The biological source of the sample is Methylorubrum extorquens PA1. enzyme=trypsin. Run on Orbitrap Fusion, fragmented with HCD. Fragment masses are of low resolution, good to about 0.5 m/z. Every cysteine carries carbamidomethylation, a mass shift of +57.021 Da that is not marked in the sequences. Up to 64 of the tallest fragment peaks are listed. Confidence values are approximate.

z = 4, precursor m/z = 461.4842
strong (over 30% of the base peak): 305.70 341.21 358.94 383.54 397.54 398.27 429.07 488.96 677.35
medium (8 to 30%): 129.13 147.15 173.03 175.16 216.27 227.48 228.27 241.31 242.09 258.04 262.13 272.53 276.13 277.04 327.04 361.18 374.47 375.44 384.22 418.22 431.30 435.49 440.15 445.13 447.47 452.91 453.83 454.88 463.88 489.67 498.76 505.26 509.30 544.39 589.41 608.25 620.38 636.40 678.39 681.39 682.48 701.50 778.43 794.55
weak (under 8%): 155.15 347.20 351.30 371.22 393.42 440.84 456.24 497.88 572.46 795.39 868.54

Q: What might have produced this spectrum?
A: RMGHAGAIISATGDSAAEK
Estimated confidence: firm
Alternative assignments: nothing close

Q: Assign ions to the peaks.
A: y1 (147.15), y2 (276.13), y3 (347.20), y4 (418.22), y5 (505.26), y6 (620.38), y7 (677.35), b6++ (305.70), b7++ (341.21), b8 (794.55), b8++ (397.54), b10++ (497.88), b10-H2O++ (488.96), a1 or y1-H2O (129.13), b7 or y15++ (681.39), y8 or y17++ (778.43), y7 iso1 (678.39), b8 iso1 (795.39)

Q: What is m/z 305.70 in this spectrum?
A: The signal at m/z 305.70 corresponds to b6++, namely the first 6 residues (RMGHAG), charge 2+.

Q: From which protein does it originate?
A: Succinate--CoA ligase [ADP-forming] subunit alpha (mtkB, A0A1S1P988), residues 248 to 266.

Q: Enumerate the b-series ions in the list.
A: b6, b7, b8 and b10.

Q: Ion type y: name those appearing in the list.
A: y1, y2, y3, y4, y5, y6 and y7.